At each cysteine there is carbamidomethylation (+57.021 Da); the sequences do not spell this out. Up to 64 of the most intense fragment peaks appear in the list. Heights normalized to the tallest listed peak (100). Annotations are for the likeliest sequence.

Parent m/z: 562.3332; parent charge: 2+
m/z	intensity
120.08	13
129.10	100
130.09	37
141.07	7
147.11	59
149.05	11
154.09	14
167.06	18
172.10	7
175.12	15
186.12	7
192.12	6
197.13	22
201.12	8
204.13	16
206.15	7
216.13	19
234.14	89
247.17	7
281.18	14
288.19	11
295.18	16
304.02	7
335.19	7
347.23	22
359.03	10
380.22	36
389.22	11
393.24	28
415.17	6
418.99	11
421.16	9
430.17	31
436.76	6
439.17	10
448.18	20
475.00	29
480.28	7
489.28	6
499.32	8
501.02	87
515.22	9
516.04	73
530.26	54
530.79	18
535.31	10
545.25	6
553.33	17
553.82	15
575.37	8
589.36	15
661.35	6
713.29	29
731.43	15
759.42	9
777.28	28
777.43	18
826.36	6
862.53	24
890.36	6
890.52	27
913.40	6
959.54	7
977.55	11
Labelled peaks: y1-18 = 129.10; y1-17 = 130.09; y1 = 147.11; y2-18 = 216.13; y2 = 234.14; b5^2 = 295.18; y3 = 347.23; b7-18^2 = 380.22; b7^2 = 389.22; b3 = 393.24; b8-18^2 = 436.76; b9-18^2 = 480.28; b9^2 = 489.28; y5 = 535.31; p-18^2 = 553.33; p-17^2 = 553.82; b5 = 589.36; y7 = 731.43; b7-18 = 759.42; b7 = 777.43; a8 = 862.53; b8 = 890.52; b9-18 = 959.54; b9 = 977.55
Top hit: RVHPVSTLSK
Confidence: 99%
Alternatives: none
Modifications: none | Chemical formula: C49H86N16O14 | Calculated monoisotopic mass: 1122.6509 Da | Bonds covered: 5 of 9 | Source protein: L-lactate dehydrogenase A-like 6A (LDHAL6A, Q6ZMR3) | Location: 269-278 | Observed mass: 1122.652 Da

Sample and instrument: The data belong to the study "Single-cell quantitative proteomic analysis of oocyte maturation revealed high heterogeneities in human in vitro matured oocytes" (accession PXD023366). Species of origin: Homo sapiens. Experimental condition: material: oocyte (single cell); time: germinal vesicle stage; treatment: none (immature). The proteins had been digested by trypsin. The spectra come from Q Exactive HF, and fragmentation was by HCD.